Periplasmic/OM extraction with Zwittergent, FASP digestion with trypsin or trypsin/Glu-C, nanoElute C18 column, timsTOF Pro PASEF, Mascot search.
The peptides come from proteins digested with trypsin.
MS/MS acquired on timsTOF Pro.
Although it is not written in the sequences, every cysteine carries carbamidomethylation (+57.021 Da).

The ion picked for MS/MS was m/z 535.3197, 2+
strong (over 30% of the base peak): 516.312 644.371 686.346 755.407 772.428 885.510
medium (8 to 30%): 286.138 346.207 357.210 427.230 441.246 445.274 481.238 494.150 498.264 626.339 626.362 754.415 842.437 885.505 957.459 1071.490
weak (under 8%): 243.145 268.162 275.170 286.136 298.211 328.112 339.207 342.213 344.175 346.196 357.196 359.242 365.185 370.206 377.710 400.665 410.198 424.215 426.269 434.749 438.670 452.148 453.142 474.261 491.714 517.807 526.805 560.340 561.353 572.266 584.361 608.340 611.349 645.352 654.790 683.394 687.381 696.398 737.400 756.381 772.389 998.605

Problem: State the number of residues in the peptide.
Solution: Number of residues: 11.

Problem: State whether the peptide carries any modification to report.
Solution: None to report.

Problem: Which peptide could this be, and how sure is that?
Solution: ALLQQAVAAGK (prob. 99%)

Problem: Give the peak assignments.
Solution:
y3 275.170
b3 298.211
y4 346.207
int(LQQ) 370.206
b4 426.269
int(QQAV) 427.230
y9-NH3++ 434.749
int(LQQA) 441.246
y5 445.274
y6 516.312
p-NH3++ 526.805
b6-NH3 608.340
y7 644.371
y8-NH3 755.407
y8 772.428
y9 885.510

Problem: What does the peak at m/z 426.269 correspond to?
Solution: The ion at m/z 426.269 is b4, corresponding to the first 4 residues (ALLQ), charge 1+.